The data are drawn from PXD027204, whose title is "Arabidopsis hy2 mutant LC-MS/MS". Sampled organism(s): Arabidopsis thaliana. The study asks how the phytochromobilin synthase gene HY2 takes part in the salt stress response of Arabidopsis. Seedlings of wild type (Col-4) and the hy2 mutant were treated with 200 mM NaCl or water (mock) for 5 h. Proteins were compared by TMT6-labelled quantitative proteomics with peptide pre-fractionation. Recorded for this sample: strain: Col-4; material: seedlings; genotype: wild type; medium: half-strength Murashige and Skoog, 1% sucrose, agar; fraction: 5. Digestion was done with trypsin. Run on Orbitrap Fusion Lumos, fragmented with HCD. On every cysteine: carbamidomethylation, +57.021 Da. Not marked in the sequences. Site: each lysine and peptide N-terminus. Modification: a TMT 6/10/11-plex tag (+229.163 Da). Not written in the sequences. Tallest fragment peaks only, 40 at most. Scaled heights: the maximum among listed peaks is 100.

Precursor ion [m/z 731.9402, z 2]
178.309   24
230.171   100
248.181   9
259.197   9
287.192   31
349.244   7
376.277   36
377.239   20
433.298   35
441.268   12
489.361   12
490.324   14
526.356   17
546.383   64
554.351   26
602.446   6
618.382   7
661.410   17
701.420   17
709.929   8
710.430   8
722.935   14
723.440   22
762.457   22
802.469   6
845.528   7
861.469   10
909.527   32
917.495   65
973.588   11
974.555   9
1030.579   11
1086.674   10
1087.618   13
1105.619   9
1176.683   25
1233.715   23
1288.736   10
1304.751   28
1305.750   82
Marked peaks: {"230.171": "cleaved tag", "917.495": "b(7)", "546.383": "y(3)", "376.277": "y(1)", "433.298": "y(2)", "909.527": "y(6)", "287.192": "b(1)", "554.351": "b(4)", "1176.683": "y(9)", "762.457": "y(5)", "723.440": "precursor-H2O++ iso1", "526.356": "a(4)", "661.410": "y(4)", "701.420": "b(5)", "722.935": "precursor-H2O++", "441.268": "b(3)", "1030.579": "b(8)", "259.197": "a(1)", "802.469": "b(6)"}
Shortlist:
#1 GPGLFTDIGK (confident)
Modified residues: only the fixed ones; Molecular formula: C62[13C]8H113N13[15N]2O18; Mass error: +4.2 ppm; Share of listed intensity explained: 63%; Residues whose order the peaks leave open: P2-G3